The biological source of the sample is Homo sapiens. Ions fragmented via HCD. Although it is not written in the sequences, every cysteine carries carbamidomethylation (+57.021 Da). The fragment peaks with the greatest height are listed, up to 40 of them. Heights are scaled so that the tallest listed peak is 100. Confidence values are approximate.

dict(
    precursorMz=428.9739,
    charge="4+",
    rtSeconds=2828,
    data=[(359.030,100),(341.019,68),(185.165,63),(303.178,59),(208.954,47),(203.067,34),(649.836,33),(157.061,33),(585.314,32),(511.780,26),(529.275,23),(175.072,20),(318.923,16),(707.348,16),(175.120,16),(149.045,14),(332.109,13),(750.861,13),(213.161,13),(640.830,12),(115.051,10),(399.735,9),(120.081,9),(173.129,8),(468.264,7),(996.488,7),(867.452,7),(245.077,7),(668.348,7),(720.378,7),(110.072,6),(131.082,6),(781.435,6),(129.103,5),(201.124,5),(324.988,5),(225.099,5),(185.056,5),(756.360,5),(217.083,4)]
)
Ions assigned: 175.120 (y1) | 303.178 (y2) | 529.275 (y4) | 399.735 (y6++) | 468.264 (y7++) | 511.780 (y8++) | 585.314 (y9++) | 649.836 (y10++) | 707.348 (y11++) | 750.861 (y12++) | 213.161 (b2) | 668.348 (y5-NH3) | 781.435 (y6-NH3) | 640.830 (y10-H2O++) | 185.165 (a2) | 173.129 (internal-LS-CO) | 175.072 (internal-SD-CO) | 185.056 (internal-SD-H2O) | 201.124 (internal-LS) | 203.067 (internal-SD) | 217.083 (internal-DE-CO) | 225.099 (internal-SH) | 245.077 (internal-DE) | 332.109 (internal-SDE) | 110.072 (immonium H) | 120.081 (immonium F)
Peptide call: VLSDEFSHLRPEQR
Certainty: confident, 99%
Molecular formula: C74H117N23O24; Monoisotopic mass: 1711.8642 Da; Backbone bonds with an ion: 10 of 13; Residues whose order the peaks leave open: V1-L2, L9-R10, P11-E12